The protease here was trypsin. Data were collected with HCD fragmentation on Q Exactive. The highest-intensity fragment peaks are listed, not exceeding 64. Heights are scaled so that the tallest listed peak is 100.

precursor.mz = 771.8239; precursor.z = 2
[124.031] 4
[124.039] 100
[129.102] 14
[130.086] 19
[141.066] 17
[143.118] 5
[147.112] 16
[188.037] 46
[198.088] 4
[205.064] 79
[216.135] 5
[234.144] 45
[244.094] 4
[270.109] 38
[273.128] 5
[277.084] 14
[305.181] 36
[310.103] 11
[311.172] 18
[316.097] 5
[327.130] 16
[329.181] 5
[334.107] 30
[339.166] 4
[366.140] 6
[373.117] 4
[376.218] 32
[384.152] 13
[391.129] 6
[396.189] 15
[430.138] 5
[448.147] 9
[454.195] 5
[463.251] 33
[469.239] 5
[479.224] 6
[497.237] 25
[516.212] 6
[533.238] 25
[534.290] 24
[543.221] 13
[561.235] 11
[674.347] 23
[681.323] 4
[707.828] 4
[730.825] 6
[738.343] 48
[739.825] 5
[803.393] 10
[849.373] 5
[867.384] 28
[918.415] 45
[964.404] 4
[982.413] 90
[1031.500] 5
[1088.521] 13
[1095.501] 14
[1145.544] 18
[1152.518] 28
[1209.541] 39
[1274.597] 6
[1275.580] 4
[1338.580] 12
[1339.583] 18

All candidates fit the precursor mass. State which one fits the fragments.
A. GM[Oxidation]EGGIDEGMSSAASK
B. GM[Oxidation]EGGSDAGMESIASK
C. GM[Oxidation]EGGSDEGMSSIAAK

The answer is GM[Oxidation]EGGIDEGMSSAASK, option A.

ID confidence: 99%
Marked peaks:
y10: 982.41
b2: 205.06
y8: 738.34
y2: 234.14
y13: 1209.54
b3-CH4SO: 270.11
y3: 305.18
y5: 463.25
y4: 376.22
b3: 334.11
y9: 867.38
y12: 1152.52
b6-CH4SO: 497.24
a6: 533.24
y1-NH3: 130.09
y14 isotope: 1339.58
b2-CH4SO: 141.07
b4-CH4SO: 327.13
y1: 147.11
y11: 1095.50
internal M[Oxidation]E: 277.08
y1-H2O: 129.10
b6-H2O: 543.22
b5-CH4SO: 384.15
y14: 1338.58
b6: 561.24
b5: 448.15
b4: 391.13
y9-H2O: 849.37
b5-H2O: 430.14
b3-H2O: 316.10
parent-CH4SO 2+: 739.83
y2-H2O: 216.14
y7: 681.32
internal EGG: 244.09
b4-H2O: 373.12
y10-H2O: 964.40